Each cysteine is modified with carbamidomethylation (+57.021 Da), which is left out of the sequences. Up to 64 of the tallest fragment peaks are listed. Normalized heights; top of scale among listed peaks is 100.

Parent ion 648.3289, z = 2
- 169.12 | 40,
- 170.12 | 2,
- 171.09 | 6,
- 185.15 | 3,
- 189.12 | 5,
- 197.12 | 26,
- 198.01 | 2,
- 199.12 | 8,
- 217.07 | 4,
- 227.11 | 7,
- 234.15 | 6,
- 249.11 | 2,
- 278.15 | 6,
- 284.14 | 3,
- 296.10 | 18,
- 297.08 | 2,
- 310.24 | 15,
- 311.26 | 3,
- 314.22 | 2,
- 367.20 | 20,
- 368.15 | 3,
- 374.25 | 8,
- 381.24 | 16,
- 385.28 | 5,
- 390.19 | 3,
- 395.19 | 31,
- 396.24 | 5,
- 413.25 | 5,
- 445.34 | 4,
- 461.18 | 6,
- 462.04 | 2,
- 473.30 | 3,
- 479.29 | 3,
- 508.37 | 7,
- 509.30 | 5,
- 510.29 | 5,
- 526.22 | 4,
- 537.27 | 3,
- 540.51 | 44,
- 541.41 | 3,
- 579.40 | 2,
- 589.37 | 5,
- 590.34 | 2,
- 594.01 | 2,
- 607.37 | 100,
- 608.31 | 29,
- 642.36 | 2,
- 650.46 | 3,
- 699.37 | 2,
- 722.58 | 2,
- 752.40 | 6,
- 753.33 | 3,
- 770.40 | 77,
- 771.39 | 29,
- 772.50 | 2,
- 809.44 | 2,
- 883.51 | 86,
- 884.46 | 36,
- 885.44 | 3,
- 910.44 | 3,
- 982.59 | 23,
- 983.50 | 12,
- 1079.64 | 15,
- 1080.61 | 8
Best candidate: ESPVLYPEFSK (very strong)
Modifications: none
Chemical formula: C61H90N12O19
Calculated monoisotopic mass: 1294.6445 Da
Bond coverage: 8 of 10
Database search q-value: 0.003
Measured neutral mass: 1294.643 Da
Annotation: 607.37 (y5+) | 883.51 (y7+) | 770.40 (y6+) | 540.51 (y9++) | 884.46 (y7+ isotope) | 395.19 (b4-H2O+) | 608.31 (y5+ isotope) | 771.39 (y6+ isotope) | 982.59 (y8+) | 296.10 (b3-H2O+) | 381.24 (y3+) | 1079.64 (y9+) | 983.50 (y8+ isotope) | 199.12 (b2-H2O+) | 1080.61 (y9+ isotope) | 508.37 (b5-H2O+) | 752.40 (y6-H2O+) | 234.15 (y2+) | 589.37 (y5-H2O+) | 189.12 (a2+) | 385.28 (a4+) | 510.29 (y4+) | 413.25 (b4+) | 526.22 (b5+) | 314.22 (b3+)

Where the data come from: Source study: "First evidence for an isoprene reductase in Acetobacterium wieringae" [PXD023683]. An anaerobic enrichment culture dominated by Acetobacterium wieringae (with a minor Comamonas sp.) was grown on H2/bicarbonate with or without isoprene to find proteins involved in isoprene reduction to methylbutene. Label-free comparative metaproteomics of replicate cultures from both conditions was combined with metagenome-assembled genomes. The sample: organism: enrichment culture (Acetobacterium wieringae and Comamonas sp.); material: cells; medium: H2/bicarbonate minimal medium; treatment: isoprene; time: 10 days. The sample was digested using trypsin. Run on Orbitrap Fusion Lumos, fragmented with HCD. Expect fragment mass errors of up to 0.5 m/z.